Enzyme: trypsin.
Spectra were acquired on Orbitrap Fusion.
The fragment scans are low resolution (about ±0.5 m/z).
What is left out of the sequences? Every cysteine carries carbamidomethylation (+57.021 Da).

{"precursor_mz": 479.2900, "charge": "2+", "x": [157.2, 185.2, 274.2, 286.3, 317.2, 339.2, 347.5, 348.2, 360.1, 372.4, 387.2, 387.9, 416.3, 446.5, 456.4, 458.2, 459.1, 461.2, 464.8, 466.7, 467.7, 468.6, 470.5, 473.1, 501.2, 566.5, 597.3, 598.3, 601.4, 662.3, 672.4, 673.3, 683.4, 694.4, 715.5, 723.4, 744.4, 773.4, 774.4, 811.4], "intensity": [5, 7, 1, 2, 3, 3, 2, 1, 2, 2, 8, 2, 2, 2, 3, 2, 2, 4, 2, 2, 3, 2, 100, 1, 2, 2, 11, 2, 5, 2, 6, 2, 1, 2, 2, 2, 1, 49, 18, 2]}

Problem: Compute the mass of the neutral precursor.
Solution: It is 956.565 Da, since (m/z − 1.00728) × 2 gives that value.

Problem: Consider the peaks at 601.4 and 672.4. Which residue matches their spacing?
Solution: The two peaks differ by 71.0; this matches alanine (A), residue mass 71.0.

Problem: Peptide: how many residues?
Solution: 10 amino acid residues.

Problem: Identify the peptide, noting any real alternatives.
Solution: {"AITANAVVAK": "99%"}

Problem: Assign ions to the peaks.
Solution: a2 at 157.2 | b2 at 185.2 | b3 at 286.3 | y3 at 317.2 | b4-18 at 339.2 | y8^2+ at 387.2 | y4 at 416.3 | prec-18^2+ at 470.5 | y6 at 601.4 | y7 at 672.4 | y7 13C at 673.3 | y8 at 773.4 | y8 13C at 774.4 | b9 at 811.4

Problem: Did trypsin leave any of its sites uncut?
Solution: Count: 0.